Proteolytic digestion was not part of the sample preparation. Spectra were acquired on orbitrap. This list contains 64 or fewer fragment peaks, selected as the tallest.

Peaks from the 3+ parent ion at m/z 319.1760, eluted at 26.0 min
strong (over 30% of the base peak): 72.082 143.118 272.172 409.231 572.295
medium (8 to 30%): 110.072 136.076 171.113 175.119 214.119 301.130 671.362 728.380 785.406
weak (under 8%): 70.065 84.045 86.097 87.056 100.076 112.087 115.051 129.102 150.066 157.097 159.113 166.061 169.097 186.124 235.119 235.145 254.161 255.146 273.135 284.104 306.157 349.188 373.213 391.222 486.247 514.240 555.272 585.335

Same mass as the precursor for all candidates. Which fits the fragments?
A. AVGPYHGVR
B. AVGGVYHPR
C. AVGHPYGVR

The answer is B.

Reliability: very high
Peak labels:
72.082,immonium V
572.295,y4
143.118,a2
272.172,y2
409.231,y3
785.406,y7
136.076,immonium Y
175.119,y1
671.362,y5
171.113,b2
214.119,int VGG
728.380,y6
110.072,immonium H
301.130,int YH
129.102,int VG-CO
255.146,y2-NH3
70.065,immonium P
273.135,int YH-CO
87.056,int GG-CO
115.051,int GG
157.097,int VG
555.272,y4-NH3
254.161,y2-H2O
391.222,y3-H2O
235.119,int HP
112.087,immonium R-NH3